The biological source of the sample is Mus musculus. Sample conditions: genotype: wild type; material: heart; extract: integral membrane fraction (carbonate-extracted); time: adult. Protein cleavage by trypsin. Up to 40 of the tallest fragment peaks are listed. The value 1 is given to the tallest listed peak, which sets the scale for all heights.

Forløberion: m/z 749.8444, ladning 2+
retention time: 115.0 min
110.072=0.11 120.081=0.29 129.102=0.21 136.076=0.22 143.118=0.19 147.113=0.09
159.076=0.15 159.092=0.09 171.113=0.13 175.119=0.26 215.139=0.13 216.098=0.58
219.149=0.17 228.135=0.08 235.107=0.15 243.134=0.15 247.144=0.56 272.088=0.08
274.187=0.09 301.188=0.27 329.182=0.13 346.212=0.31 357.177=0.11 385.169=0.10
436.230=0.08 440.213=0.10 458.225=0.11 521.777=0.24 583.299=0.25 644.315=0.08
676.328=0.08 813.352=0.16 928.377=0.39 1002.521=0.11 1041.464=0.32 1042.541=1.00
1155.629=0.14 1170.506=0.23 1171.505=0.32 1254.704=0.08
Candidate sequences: {"TGGLEIDS(fo)DFGGFR": "fairly confident, 90%"}
PTMs: formylation on S8; Chemical formula: C65H95N17O24; Calculated mass: 1497.6736 Da; Matched intensity: 46%; Backbone bonds with an ion: 9 of 13; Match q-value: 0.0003; Neutral mass: 1497.674 Da
Marked peaks: immonium F = 120.081; b2 = 159.076; y1 = 175.119; b3 = 216.098; internal GGL = 228.135; a4 = 301.188; b4 = 329.182; internal GGLE = 357.177; y4 = 436.230; b5-H2O = 440.213; b5 = 458.225; y5 = 583.299; y7 = 813.352; y8 = 928.377; y9 = 1041.464; y10 = 1170.506; y10 isotope = 1171.505